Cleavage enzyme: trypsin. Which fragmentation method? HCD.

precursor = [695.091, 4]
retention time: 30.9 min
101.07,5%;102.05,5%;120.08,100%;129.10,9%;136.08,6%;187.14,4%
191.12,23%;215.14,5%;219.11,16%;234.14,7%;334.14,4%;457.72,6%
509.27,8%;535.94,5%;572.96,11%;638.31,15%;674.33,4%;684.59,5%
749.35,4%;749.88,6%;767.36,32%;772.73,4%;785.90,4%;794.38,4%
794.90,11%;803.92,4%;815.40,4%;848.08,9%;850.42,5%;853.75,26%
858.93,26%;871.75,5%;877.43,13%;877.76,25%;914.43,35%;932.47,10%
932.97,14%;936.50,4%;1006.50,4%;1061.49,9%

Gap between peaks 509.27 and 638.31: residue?
They sit 129.04 apart, and that matches glutamate (E) (residue mass 129.04).

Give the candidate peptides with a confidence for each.
FADEGTVVKREDIQQFFEEFQSK (0.99)

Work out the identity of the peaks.
imm Q at 101.07 | imm E at 102.05 | imm F at 120.08 | y1-H2O at 129.10 | a2 at 191.12 | b2 at 219.11 | y2 at 234.14 | b3 at 334.14 | y7++ at 457.72 | y4 at 509.27 | b15+++ at 572.96 | y5 at 638.31 | b12++ at 674.33 | y6-H2O at 749.35 | y6 at 767.36 | b14-H2O++ at 785.90 | b14++ at 794.90 | y20+++ at 815.40 | b15-NH3++ at 850.42 | y21+++ at 853.75 | b15++ at 858.93 | y22+++ at 877.43 | y22+++ iso1 at 877.76 | y7 at 914.43 | b16++ at 932.47 | b16++ iso1 at 932.97 | y8 at 1061.49

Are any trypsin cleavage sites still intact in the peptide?
Yes; the enzyme missed 2, after K9 and R10.